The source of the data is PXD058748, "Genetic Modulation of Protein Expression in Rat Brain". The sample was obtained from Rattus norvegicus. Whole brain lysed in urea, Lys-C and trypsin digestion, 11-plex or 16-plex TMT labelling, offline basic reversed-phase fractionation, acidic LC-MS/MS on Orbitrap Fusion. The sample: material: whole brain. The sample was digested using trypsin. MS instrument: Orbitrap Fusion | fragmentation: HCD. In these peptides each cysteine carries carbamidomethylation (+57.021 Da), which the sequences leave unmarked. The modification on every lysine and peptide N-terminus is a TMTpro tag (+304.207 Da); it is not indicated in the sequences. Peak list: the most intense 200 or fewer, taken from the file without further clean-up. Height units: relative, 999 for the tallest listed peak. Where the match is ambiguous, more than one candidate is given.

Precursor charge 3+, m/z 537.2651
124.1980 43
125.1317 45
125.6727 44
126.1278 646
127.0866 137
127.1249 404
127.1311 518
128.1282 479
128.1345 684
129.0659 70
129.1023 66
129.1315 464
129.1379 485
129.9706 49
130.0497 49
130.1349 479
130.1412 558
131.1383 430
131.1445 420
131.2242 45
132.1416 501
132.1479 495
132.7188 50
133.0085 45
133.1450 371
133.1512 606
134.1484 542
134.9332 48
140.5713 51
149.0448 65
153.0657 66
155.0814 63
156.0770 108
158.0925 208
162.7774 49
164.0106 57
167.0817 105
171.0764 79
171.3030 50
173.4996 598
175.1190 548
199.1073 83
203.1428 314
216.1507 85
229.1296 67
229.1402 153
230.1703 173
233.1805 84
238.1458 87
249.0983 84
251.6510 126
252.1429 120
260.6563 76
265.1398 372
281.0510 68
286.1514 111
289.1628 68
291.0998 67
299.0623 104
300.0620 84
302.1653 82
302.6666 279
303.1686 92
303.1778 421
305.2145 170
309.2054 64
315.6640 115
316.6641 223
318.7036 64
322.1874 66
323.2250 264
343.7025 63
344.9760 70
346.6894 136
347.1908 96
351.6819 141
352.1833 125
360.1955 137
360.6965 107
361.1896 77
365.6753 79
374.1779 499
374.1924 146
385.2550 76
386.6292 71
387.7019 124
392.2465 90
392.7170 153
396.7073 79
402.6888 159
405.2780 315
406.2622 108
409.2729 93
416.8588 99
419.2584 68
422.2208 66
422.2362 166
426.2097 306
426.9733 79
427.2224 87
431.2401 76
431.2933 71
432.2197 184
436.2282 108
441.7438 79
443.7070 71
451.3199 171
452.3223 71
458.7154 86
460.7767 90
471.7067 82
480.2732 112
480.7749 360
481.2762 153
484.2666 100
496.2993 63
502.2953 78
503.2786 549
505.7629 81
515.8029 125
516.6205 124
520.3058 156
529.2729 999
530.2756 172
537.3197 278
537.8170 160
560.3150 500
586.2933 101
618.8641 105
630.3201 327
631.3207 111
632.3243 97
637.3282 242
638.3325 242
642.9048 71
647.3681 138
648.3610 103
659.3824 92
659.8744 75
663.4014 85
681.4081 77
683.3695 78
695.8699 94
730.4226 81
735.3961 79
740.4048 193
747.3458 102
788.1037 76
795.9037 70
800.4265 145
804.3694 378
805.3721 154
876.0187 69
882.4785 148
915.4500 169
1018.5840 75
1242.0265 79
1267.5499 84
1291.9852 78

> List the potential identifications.
  M[Oxidation]NEDGLTPEQR, 99%

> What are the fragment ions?
175.1190 y1; 303.1778 y2; 432.2197 y3; 529.2729 y4; 265.1398 y4 2+; 630.3201 y5; 315.6640 y5 2+; 800.4265 y7; 915.4500 y8; 158.0925 y1-NH3; 286.1514 y2-NH3; 502.2953 b2-CH4SO; 305.2145 intact tag; 126.1278 tag reporter; 127.1249 tag reporter; 127.1311 tag reporter; 128.1282 tag reporter; 128.1345 tag reporter; 129.1315 tag reporter; 129.1379 tag reporter; 130.1349 tag reporter; 130.1412 tag reporter; 131.1383 tag reporter; 131.1445 tag reporter; 132.1416 tag reporter; 132.1479 tag reporter; 133.1450 tag reporter; 133.1512 tag reporter; 134.1484 tag reporter; 530.2756 y4 iso1; 631.3207 y5 iso1